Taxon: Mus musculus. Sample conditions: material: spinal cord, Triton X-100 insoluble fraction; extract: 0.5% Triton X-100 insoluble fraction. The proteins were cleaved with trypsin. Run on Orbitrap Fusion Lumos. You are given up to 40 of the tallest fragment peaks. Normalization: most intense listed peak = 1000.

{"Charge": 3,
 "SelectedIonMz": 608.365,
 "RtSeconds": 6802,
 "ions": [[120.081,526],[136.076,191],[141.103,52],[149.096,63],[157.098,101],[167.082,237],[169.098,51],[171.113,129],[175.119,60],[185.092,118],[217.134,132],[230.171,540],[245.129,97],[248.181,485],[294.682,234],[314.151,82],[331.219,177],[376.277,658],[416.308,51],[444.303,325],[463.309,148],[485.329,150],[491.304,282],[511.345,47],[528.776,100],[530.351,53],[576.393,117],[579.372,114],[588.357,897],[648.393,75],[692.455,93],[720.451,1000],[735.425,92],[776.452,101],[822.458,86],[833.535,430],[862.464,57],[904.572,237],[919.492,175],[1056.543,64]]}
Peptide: (tmt)-TLYLLAPSFPDK(tmt) (prob. 0.99)
Elemental formula: C82[13C]8H141N15[15N]2O22
Monoisotopic mass: 1822.0646 Da
Share of listed intensity explained: 78%
Bond coverage: 10 of 11
Protein's organism: Mus musculus
Assigned peaks: 376.28 (y1), 491.30 (y2), 588.36 (y3), 294.68 (y3++), 735.43 (y4), 822.46 (y5), 331.22 (b1), 444.30 (b2), 720.45 (b4), 833.54 (b5), 904.57 (b6), 416.31 (a2), 579.37 (a3), 692.46 (a4), 141.10 (internal-AP-CO), 157.10 (internal-PS-CO), 167.08 (internal-PS-H2O), 169.10 (internal-AP), 185.09 (internal-PS), 217.13 (internal-FP-CO), 245.13 (internal-FP), 120.08 (Imm-F), 136.08 (Imm-Y), 230.17 (tag ion)